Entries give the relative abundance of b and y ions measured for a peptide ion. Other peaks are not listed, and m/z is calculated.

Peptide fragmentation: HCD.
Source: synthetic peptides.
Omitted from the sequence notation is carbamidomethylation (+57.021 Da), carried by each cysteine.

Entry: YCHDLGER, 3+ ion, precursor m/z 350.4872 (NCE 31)
175.119	69	y1
181.095	10	y3++
231.084	5	b3++
288.597	21	b4++
304.162	12	y2
324.101	3	b2
361.183	100	y3
363.680	39	y6++
443.695	91	y7++
461.160	5	b3
474.267	40	y4
576.187	18	b4
589.294	58	y5
689.271	1	b5
726.353	4	y6

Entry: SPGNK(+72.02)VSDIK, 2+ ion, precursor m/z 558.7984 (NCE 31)
147.113	56	y1
185.092	26	b2
242.114	10	b3
260.197	100	y2
328.174	6	b6++
356.156	12	b4
375.224	7	y3
381.224	1	y6++
462.256	15	y4
466.756	3	y8++
515.282	47	y9++
556.273	10	b5
561.324	15	y5
655.341	8	b6
742.373	11	b7
761.440	2	y6
857.400	12	b8
875.483	7	y7
932.505	33	y8
970.484	2	b9
1029.557	6	y9

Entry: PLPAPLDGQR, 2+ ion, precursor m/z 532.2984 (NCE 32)
175.119	15	y1
211.144	36	b2
303.178	2	y2
308.197	2	b3
343.185	80	y6++
360.199	28	y3
378.704	5	y7++
379.234	3	b4
427.230	28	y8++
475.226	14	y4
476.287	1	b5
483.772	6	y9++
588.310	7	y5
685.363	72	y6
704.398	1	b7
756.400	14	y7
853.453	100	y8
966.537	1	y9

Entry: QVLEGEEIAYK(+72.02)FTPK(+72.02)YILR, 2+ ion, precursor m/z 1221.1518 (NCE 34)
175.119	56	y1
228.134	48	b2
288.203	16	y2
341.218	24	b3
401.287	9	y3
470.261	12	b4
527.282	6	b5
564.350	18	y4
656.325	8	b6
785.368	14	b7
861.519	100	y6
962.567	45	y7
969.489	6	b9
1109.635	87	y8
1309.751	65	y9
1472.815	78	y10
1543.852	96	y11
1656.936	38	y12
1785.979	12	y13
1915.021	10	y14
1972.043	13	y15

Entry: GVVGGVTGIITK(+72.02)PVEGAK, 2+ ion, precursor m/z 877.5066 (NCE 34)
147.113	5	y1
157.097	13	b2
218.150	3	y2
256.166	5	b3
275.171	10	y3
313.187	6	b4
370.208	21	b5
404.214	14	y4
469.277	5	b6
600.335	100	y6
627.346	3	b8
740.424	4	b15++
740.430	4	b9
800.451	17	y7
901.499	30	y8
1014.583	27	y9
1127.667	7	y10
1184.688	22	y11
1285.736	24	y12
1384.805	2	y13
1498.848	5	y15

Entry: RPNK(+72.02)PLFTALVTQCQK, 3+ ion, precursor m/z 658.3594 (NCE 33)
147.113	20	y1
254.161	10	b2
275.171	14	y2
284.664	49	b4++
333.190	79	b5++
368.204	4	b3
389.732	21	b6++
438.734	3	y7++
463.266	13	b7++
513.790	54	b8++
524.776	4	y9++
549.309	41	b9++
563.261	3	y4
568.320	69	b4
605.851	7	b10++
654.853	4	y11++
665.373	3	b5
778.457	100	b6
925.525	41	b7
1026.573	22	b8
1097.610	92	b9
1210.694	31	b10
1309.763	5	b11

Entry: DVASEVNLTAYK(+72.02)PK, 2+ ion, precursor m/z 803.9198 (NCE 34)
147.113	24	y1
215.103	100	b2
244.166	75	y2
286.140	40	b3
373.172	13	b4
444.282	49	y3
502.214	11	b5
601.283	7	b6
607.345	24	y4
678.382	24	y5
779.430	58	y6
892.514	13	y7
1006.557	55	y8
1105.625	23	y9
1234.668	11	y10
1321.700	10	y11
1392.737	8	y12

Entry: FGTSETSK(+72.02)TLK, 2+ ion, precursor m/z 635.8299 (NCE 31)
147.113	41	y1
205.097	94	b2
260.197	13	y2
306.145	43	b3
324.700	2	y5++
361.245	30	y3
375.224	5	y6++
393.177	5	b4
439.745	1	y7++
483.261	6	y8++
506.235	2	b9++
522.219	3	b5
533.785	1	y9++
561.361	22	y4
623.267	1	b6
648.393	41	y5
710.299	2	b7
749.440	99	y6
878.483	64	y7
910.415	1	b8
965.515	100	y8
1066.563	40	y9
1123.584	55	y10

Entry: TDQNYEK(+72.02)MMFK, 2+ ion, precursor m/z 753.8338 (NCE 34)
147.113	100	y1
217.082	37	b2
294.181	65	y2
345.140	26	b3
425.222	42	y3
459.183	13	b4
556.262	52	y4
756.378	58	y5
885.421	61	y6
1048.484	35	y7
1162.527	26	y8